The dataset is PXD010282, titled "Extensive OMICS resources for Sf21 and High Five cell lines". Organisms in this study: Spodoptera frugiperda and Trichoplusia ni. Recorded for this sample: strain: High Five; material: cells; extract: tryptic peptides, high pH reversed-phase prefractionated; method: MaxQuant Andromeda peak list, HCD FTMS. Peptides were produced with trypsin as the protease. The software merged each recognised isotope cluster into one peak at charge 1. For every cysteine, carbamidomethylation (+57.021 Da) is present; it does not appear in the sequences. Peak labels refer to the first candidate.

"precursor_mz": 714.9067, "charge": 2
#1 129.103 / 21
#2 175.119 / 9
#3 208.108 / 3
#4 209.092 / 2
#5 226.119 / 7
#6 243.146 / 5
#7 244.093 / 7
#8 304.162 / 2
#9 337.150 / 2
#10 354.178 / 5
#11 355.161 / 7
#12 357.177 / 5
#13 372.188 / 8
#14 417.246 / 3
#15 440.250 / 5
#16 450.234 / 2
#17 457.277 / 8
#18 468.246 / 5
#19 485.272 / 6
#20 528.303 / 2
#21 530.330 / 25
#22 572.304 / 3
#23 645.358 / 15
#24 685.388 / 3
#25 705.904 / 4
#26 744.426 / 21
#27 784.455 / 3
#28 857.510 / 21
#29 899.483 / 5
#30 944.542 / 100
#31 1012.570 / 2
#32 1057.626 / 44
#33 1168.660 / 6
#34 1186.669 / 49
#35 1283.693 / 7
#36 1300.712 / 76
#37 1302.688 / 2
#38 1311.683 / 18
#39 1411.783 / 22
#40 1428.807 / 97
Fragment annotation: 944.542 y8 | 1428.807 prec | 1300.712 y11 | 1186.669 y10 | 1057.626 y9 | 530.330 y4 | 744.426 y6 | 857.510 y7 | 645.358 y5 | 175.119 y1 | 372.188 b3 | 457.277 a4 | 355.161 b3-NH3 | 226.119 b2-NH3 | 244.093 int. NE | 1283.693 y11-NH3 | 1168.660 y10-H2O | 485.272 b4 | 243.146 b2 | 899.483 b8 | 354.178 b3-H2O | 468.246 b4-NH3 | 357.177 int. NEI | 705.904 prec-H2O^2 | 685.388 b6 | 572.304 b5 | 417.246 y3 | 784.455 b7 | 304.162 y2 | 1012.570 b9
Best match: KNEISLVDLIER
Probability: 99%
Elemental formula: C62H109N17O21
Calculated monoisotopic mass: 1427.7984 Da
Cleavages seen: 11 of 11
Precursor neutral mass: 1427.799 Da
Stretches of unproven order: none